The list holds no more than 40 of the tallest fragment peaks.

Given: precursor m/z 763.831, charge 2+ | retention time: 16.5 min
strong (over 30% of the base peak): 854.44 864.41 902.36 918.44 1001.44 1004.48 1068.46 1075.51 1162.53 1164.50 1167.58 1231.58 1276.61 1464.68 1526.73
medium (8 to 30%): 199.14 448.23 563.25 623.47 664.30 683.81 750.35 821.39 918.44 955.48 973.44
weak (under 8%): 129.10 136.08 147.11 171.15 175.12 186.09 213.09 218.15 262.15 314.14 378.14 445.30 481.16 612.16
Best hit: GQDSAGM(ox)VTTDWSR
Posterior probability: 0.90
Modifications: oxidation on M7
Formula: C61H95N19O25S
Intensity explained: 20%
Backbone bonds with an ion: 7 of 13
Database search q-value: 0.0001
From protein: amidophosphoribosyltransferase (CHLRE_05g234638v5, A0A2K3DSL4)
Protein positions: 108-121
Organism: Chlamydomonas reinhardtii
Neutral mass: 1525.647 Da
Residues whose order the peaks leave open: G1-Q2, D3-M7, V8-T9
Assigned peaks: y1 +R 175.12 | y2 +S 262.15 | y3 +W 448.23 | y4 +D 563.25 | y5 +T 664.30 | y7 +VT 864.41 | b2 +GQ 186.09 | y9-CH4SO 1004.48 | y10-CH4SO 1075.51

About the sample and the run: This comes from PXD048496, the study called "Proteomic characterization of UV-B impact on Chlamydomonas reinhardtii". Sample organism: Chlamydomonas reinhardtii. Protein digestion was performed with trypsin. What were the spectra measured on? Q Exactive HF.